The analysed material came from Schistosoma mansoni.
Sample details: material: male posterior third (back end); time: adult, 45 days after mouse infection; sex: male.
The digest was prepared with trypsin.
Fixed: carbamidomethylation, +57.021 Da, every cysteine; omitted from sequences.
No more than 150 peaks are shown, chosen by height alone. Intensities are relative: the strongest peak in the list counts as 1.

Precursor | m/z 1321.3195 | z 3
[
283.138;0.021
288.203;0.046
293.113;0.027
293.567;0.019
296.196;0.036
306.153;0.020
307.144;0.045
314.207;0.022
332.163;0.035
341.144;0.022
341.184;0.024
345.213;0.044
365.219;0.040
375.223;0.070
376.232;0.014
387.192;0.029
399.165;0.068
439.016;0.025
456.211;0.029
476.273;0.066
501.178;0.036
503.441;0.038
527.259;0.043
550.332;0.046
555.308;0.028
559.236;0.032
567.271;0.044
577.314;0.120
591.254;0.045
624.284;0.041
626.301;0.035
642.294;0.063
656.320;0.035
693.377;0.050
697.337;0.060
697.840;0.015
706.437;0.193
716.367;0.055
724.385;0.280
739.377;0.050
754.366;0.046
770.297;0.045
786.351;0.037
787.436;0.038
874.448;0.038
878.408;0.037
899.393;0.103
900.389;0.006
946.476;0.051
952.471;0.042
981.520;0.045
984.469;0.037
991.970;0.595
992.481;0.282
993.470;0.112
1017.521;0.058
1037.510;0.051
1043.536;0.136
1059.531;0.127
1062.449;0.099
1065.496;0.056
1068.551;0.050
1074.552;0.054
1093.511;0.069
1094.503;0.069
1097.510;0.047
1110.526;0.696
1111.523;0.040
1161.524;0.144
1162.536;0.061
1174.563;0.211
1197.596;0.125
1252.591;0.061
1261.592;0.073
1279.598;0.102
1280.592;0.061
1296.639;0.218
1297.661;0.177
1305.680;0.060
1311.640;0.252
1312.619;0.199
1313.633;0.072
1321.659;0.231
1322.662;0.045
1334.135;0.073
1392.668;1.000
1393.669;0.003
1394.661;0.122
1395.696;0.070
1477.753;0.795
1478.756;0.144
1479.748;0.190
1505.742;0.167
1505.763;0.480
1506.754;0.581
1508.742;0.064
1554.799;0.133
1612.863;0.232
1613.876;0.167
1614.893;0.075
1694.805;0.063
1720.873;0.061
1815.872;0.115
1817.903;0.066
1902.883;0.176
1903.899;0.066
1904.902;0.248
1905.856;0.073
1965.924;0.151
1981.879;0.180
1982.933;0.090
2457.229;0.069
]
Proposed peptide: LISVHCERDPANIPWDKDGAEYVVESTGVFTTIDK
How sure: probable
PTMs: only the fixed ones | Formula: C175H269N45O58S | Theoretical neutral mass: 3960.9204 Da | Error: +4.1 ppm | Intensity explained: 43% | Backbone bonds with an ion: 15 of 34 | Observed mass: 3960.937 Da
Peaks accounted for: y3 +IDK at 375.22 | y4 +T at 476.27 | y5 +T at 577.31 | y6 +F at 724.39 | y9 +TGV at 981.52 | y10 +S at 1068.55 | y11 +E at 1197.60 | y12 +V at 1296.64 | y17 at 1815.87 | b3 +LIS at 314.21 | b5 +VH at 550.33 | b9 at 1110.53 | b12 +PAN at 1392.67 | b13 +I at 1505.76 | b16 2+ +PWD at 952.47 | y24-NH3 2+ at 1334.14 | b3-H2O at 296.20 | b9-NH3 at 1093.51 | b11-NH3 at 1261.59 | b18-NH3 2+ at 1065.50 | a13 at 1477.75 | internal-PAN at 283.14 | internal-PWD at 399.17 | internal-PWDK at 527.26 | b9 13C at 1111.52 | b12 13C at 1393.67 | a13 13C at 1478.76 | a13 13C2 at 1479.75 | b13 13C at 1506.75